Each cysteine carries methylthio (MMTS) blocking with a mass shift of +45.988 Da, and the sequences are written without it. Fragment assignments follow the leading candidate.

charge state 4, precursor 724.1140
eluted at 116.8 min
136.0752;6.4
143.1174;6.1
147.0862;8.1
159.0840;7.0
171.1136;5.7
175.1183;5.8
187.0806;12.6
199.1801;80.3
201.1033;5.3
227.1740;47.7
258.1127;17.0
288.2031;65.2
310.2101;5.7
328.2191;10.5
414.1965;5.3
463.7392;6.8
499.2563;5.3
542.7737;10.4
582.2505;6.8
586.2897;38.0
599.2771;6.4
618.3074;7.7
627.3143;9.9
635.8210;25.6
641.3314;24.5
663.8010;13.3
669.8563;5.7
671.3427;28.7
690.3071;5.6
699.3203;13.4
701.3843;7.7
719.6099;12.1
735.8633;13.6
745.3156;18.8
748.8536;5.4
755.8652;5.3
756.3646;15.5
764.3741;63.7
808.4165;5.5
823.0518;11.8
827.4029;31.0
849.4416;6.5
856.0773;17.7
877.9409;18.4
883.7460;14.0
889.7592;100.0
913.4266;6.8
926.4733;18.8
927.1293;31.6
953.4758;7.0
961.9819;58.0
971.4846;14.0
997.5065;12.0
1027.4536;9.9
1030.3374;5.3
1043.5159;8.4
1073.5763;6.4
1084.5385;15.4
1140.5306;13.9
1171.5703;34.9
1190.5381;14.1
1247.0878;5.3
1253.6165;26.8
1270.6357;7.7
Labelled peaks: immonium Y at 136.08 | internal GI-CO at 143.12 | internal GI at 171.11 | y1 at 175.12 | a2 at 199.18 | b2 at 227.17 | y2 at 288.20 | b3-H2O at 310.21 | b3 at 328.22 | y8++ at 463.74 | y9++ at 499.26 | y10++ at 542.77 | y11++ at 586.29 | b12-H2O++ at 618.31 | b12++ at 627.31 | y12++ at 635.82 | y5 at 641.33 | y13++ at 671.34 | prec-H2O++++ at 719.61 | y14++ at 735.86 | y15-NH3++ at 755.87 | y6 at 756.36 | y15++ at 764.37 | b7 at 808.42 | y24+++ at 823.05 | y7 at 827.40 | y25+++ at 856.08 | y18++ at 877.94 | y26+++ at 889.76 | y8 at 926.47 | b8-H2O at 953.48 | y20++ at 961.98 | b8 at 971.48 | y9 at 997.51 | y21++ at 1043.52 | y10 at 1084.54 | y11 at 1171.57 | b12 at 1253.62 | y12 at 1270.64
Candidate sequences:
#1 ILTVEDHYPAGGIGEAVSSAVADHTDIR [very high, 99%]
Modified residues: none | Monoisotopic mass: 2892.4254 Da | Cleavages seen: 20 of 27 | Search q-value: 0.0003 | Protein match: transketolase (HPBE_LOCUS24200, A0A183GND1) | Location: 525-552 | Taxon: Heligmosomoides polygyrus | Order not fixed by the main ion series: E5-H7, P9-A10, H24-D26

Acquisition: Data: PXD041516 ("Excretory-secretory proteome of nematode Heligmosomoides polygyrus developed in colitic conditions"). The analysed material came from Heligmosomoides polygyrus bakeri. Sample conditions: material: excretory-secretory products; time: L4 stage (6 days post infection). The sample was digested using trypsin. Note that the instrument was LTQ Orbitrap Elite.